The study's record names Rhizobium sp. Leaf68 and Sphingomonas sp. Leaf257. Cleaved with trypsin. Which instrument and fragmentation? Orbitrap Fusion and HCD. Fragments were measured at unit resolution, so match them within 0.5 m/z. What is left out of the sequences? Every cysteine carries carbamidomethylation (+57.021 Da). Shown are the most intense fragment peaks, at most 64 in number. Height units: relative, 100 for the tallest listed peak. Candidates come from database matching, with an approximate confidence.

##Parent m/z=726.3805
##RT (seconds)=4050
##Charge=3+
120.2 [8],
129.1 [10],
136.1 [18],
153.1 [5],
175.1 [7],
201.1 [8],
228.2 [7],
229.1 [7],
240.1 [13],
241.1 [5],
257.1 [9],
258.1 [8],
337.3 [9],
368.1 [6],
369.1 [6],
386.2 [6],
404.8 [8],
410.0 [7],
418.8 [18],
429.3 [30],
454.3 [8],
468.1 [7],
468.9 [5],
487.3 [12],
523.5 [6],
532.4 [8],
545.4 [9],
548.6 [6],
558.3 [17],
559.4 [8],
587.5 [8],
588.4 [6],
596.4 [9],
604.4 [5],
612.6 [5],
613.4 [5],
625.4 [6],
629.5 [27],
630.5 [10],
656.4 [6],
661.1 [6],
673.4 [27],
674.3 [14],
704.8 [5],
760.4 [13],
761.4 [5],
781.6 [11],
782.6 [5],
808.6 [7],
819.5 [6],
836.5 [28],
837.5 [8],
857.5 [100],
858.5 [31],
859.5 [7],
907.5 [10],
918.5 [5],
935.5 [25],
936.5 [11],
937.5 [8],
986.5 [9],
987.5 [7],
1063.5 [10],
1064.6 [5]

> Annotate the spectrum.
175.1 y1 +R
487.3 y4 +AQL
558.3 y5 +A
629.5 y6 +A
760.4 y7 +M
857.5 y8 +P
429.3 y8^2
986.5 y9 +E
545.4 b4
673.4 b5 +Q
337.3 b5^2
836.5 b6 +Y
418.8 b6^2
935.5 b7 +V
1063.5 b8 +Q
532.4 b8^2
596.4 b9^2 +Q
661.1 b10^2 +E
656.4 b5-NH3
819.5 b6-NH3
918.5 b7-NH3
257.1 a2
907.5 a7
120.2 immonium F
136.1 immonium Y
559.4 y5 M+1
630.5 y6 M+1
674.3 b5 M+1
761.4 y7 M+1
837.5 b6 M+1
858.5 y8 M+1
936.5 b7 M+1
1064.6 b8 M+1

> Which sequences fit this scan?
QRFIQYVQQEPMAAAQLR (confidence 99%)

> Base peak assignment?
The ion y8 gives the peak at m/z 857.5; it corresponds to the last 8 residues (PMAAAQLR), charge 1+.

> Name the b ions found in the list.
b4, b5, b6, b7, b8, b9 and b10.

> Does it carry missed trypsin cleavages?
Yes; the enzyme missed 1, after R2.